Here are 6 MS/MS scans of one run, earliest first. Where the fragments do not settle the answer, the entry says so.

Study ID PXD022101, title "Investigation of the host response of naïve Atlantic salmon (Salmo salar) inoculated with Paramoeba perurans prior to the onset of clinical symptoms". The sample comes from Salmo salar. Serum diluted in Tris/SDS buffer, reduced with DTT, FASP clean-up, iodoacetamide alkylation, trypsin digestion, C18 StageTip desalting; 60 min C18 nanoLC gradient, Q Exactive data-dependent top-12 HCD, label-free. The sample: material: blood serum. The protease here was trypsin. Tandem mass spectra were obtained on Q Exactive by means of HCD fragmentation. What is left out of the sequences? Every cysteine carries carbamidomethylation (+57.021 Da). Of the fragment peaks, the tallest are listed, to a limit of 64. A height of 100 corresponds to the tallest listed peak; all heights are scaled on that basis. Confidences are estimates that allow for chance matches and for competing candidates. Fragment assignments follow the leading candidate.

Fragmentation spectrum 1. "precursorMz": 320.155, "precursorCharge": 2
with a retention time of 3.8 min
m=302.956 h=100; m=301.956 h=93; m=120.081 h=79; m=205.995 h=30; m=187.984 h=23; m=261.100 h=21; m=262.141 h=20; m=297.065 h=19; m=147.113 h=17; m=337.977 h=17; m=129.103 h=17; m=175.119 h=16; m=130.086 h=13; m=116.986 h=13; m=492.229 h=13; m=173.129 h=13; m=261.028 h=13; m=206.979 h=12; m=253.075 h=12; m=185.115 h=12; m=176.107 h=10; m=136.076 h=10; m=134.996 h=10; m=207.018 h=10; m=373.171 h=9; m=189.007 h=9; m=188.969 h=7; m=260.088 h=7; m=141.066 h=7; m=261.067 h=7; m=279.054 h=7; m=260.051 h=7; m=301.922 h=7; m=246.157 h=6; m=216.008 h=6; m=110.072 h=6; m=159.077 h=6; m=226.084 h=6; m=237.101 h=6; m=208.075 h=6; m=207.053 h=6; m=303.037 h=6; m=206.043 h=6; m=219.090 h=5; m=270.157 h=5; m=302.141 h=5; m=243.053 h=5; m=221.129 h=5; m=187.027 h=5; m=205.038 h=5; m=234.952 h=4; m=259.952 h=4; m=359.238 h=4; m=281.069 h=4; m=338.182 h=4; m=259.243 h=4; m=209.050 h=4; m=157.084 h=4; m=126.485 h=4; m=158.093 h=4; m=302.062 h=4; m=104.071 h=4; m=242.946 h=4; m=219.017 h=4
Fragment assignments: no assignments
Match: no reliable match
Neutral mass: 638.295 Da

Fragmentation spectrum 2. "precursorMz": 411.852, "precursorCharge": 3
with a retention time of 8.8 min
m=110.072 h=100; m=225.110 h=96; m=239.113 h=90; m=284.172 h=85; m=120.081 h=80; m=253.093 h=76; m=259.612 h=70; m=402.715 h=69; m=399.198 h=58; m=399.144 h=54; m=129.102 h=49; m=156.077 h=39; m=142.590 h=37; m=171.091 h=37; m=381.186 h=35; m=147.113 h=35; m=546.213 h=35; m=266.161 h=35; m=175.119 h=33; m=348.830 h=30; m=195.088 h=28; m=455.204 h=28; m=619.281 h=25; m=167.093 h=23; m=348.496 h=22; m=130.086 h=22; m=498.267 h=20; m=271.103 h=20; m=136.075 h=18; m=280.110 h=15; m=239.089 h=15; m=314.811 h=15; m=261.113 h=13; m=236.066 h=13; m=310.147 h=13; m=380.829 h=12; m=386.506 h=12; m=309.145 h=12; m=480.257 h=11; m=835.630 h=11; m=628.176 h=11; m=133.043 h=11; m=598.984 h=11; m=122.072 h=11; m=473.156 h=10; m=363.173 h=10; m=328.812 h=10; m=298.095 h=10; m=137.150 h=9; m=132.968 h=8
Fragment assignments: no assignments
Match: no reliable match
Neutral mass: 1232.534 Da

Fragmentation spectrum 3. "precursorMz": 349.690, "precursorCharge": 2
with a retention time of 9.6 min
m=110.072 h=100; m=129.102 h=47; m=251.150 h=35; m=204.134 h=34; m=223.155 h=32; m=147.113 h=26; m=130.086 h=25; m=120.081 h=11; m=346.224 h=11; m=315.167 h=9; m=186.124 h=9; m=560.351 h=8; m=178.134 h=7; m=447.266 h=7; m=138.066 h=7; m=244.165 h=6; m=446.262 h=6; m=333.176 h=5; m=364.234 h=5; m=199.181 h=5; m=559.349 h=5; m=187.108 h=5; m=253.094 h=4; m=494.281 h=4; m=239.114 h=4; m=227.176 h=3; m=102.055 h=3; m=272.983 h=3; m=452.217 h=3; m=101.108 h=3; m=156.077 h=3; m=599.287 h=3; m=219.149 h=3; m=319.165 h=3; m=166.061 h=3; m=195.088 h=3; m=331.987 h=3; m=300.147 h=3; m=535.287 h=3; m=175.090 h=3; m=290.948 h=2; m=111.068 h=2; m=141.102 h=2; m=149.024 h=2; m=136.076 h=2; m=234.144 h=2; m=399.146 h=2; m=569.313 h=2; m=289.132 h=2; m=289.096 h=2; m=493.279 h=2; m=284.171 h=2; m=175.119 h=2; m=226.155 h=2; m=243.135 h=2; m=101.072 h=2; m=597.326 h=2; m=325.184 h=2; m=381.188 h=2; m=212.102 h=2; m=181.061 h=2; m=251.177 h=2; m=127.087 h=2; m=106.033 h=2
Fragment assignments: no assignments
Match: unassigned
Neutral mass: 697.365 Da

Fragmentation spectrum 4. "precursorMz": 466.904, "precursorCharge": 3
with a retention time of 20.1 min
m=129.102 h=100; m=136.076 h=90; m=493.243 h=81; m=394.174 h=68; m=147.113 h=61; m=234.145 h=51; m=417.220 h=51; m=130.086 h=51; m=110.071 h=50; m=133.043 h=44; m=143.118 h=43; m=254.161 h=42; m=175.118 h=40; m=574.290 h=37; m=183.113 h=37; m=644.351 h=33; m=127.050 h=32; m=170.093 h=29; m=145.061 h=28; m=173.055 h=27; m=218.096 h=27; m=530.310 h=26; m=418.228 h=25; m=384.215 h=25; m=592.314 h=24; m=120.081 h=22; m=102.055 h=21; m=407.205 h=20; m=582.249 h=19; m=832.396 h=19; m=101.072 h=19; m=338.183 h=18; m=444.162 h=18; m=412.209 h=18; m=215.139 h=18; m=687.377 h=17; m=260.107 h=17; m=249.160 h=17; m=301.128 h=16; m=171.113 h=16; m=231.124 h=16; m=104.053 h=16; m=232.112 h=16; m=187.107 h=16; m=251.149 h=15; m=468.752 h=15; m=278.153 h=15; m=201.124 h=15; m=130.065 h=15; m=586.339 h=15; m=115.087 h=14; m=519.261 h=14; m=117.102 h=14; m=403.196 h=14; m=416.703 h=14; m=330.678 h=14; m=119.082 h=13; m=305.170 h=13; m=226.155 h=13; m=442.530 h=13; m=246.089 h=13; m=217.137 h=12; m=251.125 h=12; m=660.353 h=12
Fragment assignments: no assignments
Match: none found
Neutral mass: 1397.690 Da

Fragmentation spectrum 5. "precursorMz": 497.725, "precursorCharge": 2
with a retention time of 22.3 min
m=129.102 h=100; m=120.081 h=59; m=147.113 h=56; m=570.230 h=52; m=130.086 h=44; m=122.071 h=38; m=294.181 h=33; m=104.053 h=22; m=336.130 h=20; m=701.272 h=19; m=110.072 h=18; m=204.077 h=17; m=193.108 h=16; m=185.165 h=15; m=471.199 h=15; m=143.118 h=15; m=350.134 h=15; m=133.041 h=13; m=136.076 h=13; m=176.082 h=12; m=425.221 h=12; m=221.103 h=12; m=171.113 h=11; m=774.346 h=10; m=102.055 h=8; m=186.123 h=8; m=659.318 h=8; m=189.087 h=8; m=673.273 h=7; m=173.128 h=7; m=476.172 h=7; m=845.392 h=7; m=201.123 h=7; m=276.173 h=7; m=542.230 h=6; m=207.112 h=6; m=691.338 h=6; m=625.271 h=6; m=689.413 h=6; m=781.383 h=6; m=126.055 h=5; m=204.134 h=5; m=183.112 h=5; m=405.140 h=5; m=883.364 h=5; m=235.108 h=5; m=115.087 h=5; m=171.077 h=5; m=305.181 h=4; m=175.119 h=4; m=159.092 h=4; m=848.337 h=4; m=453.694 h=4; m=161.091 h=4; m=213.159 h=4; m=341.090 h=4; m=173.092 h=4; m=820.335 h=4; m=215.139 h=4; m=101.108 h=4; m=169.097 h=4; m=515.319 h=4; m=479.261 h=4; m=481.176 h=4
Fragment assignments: no assignments
Match: not identified
Neutral mass: 993.435 Da

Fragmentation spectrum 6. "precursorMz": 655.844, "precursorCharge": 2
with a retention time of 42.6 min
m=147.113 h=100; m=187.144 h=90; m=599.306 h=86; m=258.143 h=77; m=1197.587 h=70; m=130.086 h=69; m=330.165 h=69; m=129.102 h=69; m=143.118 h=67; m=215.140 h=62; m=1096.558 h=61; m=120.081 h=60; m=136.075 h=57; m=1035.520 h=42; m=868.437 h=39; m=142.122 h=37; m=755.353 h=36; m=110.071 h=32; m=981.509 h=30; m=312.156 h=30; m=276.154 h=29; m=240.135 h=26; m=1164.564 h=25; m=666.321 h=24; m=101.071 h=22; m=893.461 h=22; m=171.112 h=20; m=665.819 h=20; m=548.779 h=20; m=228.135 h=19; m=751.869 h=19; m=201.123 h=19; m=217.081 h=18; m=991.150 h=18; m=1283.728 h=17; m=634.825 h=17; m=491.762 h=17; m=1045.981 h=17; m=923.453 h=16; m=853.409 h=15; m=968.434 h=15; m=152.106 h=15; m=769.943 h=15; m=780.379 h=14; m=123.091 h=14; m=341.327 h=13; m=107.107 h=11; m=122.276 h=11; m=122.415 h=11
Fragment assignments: no assignments
Match: not identified
Neutral mass: 1309.673 Da